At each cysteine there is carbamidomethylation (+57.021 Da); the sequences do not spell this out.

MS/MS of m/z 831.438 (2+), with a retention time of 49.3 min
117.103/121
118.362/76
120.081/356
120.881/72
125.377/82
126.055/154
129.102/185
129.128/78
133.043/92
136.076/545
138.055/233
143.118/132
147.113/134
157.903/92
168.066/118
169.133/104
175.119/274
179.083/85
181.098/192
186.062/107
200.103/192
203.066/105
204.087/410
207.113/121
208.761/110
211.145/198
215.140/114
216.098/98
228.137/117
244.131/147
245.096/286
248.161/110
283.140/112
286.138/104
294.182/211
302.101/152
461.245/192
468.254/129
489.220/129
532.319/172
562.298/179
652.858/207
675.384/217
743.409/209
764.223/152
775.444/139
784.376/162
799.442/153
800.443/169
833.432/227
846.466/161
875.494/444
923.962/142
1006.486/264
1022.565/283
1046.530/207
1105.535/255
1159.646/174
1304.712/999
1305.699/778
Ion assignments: y1 +R = 175.119 | y4 +AQS = 461.245 | y5 +T = 562.298 | y6 +I = 675.384 | y8 +TV = 875.494 | y9 +F = 1022.565 | y12 +PGQ = 1304.712 | y12^2 = 652.858 | b2 +LP = 211.145 | b3-CH4SO = 294.182 | prec-CH4SO^2 = 799.442 | internal PGQ = 283.140 | imm. F = 120.081
Best hit: LPM[+15.9949]PGQFTVITAQSR
Confidence in the match: confident
Not ruled out: none
Intensity explained: 32%
Cleavages seen: 8 of 14
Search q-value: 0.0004

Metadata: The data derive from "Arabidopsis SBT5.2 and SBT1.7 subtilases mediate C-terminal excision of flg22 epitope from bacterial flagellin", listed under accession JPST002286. Sample conditions: organism: Arabidopsis thaliana; strain: Columbia; material: submerged culture medium; genotype: wild type; medium: B5 liquid medium with 1% sucrose; extract: Lys-C/trypsin digest. Enzyme used for proteolysis: trypsin. The peptide ions were fragmented by HCD; the mass spectrometer was Q Exactive.